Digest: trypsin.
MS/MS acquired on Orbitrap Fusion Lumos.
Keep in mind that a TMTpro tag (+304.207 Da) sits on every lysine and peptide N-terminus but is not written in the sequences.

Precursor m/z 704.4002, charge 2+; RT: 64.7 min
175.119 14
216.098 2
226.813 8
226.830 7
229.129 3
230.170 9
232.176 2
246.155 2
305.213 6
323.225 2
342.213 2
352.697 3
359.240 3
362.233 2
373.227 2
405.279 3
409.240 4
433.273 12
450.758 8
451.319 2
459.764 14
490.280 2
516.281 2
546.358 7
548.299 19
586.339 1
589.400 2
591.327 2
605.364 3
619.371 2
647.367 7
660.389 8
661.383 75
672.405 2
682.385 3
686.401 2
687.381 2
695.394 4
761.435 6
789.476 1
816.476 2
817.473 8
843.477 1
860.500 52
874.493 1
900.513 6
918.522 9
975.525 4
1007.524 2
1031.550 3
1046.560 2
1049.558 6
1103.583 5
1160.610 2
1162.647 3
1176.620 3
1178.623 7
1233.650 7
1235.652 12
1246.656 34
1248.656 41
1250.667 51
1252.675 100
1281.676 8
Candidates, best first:
- GADVGITMIAR 0.99
Mods: only the fixed ones
Chemical formula: C54[13C]7H107N15[15N]2O18S
Calculated mass: 1406.7876 Da
Bonds covered: 9 of 10
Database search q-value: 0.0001
Precursor neutral mass: 1406.786 Da
Residues whose order the peaks leave open: G5-I6
Annotated peaks: y1+ (175.119); y2-NH3+ (229.129); y2+ (246.155); whole tag (305.213); y3-NH3+ (342.213); y3+ (359.240); b1+ (362.233); a2+ (405.279); b2+ (433.273); y4+ (490.280); b3+ (548.299); y5+ (591.327); a4+ (619.371); b4+ (647.367); y6-H2O+ (686.401); y6-NH3+ (687.381); precursor-H2O++ (695.394); y7+ (761.435); a6+ (789.476); b6+ (817.473); y8-NH3+ (843.477); y8+ (860.500); b7-H2O+ (900.513); b7+ (918.522); y9+ (975.525); b8-H2O+ (1031.550); y10+ (1046.560); b8+ (1049.558); b9+ (1162.647)